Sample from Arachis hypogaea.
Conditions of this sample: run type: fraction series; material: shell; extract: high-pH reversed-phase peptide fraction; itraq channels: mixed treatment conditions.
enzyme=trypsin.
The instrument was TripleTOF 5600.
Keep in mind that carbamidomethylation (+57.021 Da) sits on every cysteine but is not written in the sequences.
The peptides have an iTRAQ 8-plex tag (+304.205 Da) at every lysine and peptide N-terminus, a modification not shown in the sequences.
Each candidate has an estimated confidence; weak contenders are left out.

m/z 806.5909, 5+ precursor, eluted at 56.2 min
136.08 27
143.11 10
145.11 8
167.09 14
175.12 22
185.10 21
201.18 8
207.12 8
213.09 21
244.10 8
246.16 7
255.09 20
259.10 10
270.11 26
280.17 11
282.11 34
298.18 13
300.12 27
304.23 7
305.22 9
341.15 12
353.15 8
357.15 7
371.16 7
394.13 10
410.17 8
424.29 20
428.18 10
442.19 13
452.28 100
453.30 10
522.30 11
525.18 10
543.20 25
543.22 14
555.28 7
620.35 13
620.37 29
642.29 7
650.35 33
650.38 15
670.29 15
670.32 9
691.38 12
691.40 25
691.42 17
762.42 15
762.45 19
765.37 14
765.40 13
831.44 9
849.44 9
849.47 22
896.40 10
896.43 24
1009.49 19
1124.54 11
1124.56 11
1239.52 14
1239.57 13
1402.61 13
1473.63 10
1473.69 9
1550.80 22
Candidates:
- FPAAASPGDASDVPDSAALDPSIVAYDDLMDQYLAR (highly likely)
Mods: only the fixed ones
Theoretical neutral mass: 4027.9304 Da
Mass error: -3.0 ppm
Share of listed intensity explained: 38%
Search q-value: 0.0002
Order not shown by the fragments: P2-A3, P7-V24, D28-L29, Y33-L34, A35-R36
Marked peaks:
136.08 27 ?
143.11 10 ?
145.11 8 ?
167.09 14 ?
175.12 22 ?
185.10 21 ?
201.18 8 ?
207.12 8 ?
213.09 21 ?
244.10 8 ?
246.16 7 y2
255.09 20 ?
259.10 10 ?
270.11 26 ?
280.17 11 ?
282.11 34 ?
298.18 13 ?
300.12 27 ?
304.23 7 ?
305.22 9 ?
341.15 12 internal PGDA
353.15 8 ?
357.15 7 ?
371.16 7 ?
394.13 10 ?
410.17 8 ?
424.29 20 a1
428.18 10 internal PGDAS
442.19 13 internal PDSAA
452.28 100 b1
453.30 10 ?
522.30 11 y4
525.18 10 ?
543.20 25 ?
543.22 14 ?
555.28 7 internal PDSAAL
620.35 13 ?
620.37 29 b3
642.29 7 ?
650.35 33 y5
650.38 15 ?
670.29 15 ?
670.32 9 ?
691.38 12 ?
691.40 25 b4
691.42 17 ?
762.42 15 ?
762.45 19 b5
765.37 14 ?
765.40 13 y6
831.44 9 ?
849.44 9 ?
849.47 22 b6
896.40 10 ?
896.43 24 y7
1009.49 19 ?
1124.54 11 y9
1124.56 11 ?
1239.52 14 ?
1239.57 13 y10
1402.61 13 y11
1473.63 10 ?
1473.69 9 y12
1550.80 22 ?